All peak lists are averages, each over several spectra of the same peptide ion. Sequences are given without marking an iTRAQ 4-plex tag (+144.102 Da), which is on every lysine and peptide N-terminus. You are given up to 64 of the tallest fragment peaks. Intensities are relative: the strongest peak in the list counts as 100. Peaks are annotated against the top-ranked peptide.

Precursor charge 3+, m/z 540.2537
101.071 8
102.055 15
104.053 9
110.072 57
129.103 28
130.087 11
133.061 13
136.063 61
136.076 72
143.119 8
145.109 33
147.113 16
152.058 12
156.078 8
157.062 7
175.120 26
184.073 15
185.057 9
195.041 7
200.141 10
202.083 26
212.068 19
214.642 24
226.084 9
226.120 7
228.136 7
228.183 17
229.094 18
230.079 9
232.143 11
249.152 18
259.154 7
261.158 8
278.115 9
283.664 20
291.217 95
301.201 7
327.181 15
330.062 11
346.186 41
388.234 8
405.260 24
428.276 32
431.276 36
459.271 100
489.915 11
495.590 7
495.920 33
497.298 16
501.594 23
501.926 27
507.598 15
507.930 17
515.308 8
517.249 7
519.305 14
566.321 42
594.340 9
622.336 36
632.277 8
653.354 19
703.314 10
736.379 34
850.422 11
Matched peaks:
110.072 → Imm-H
136.076 → Imm-Y
145.109 → tag ion
184.073 → internal NS-H2O
200.141 → internal NI-CO
202.083 → internal NS
214.642 → y2(2+)
228.136 → internal NI
229.094 → internal NN
232.143 → b1
249.152 → y3-H3PO4(2+)
278.115 → internal YN
291.217 → y1
346.186 → b2
428.276 → y2
431.276 → a3
459.271 → b3
497.298 → y3-H3PO4
507.598 → parent-H3PO4(3+)
507.930 → parent-H3PO4(3+) 13C
594.340 → a4
622.336 → b4
736.379 → b5
850.422 → b6
Match: SNIYNNSSS[+79.9663]HK
How sure: unlikely, 35%
Alternatives: SNIYNNSS[+79.9663]SHK - unlikely, 35%; SNIYNNS[+79.9663]SSHK - unlikely, 30%

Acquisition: This one is from Plasmodium falciparum. Fragmentation type: HCD.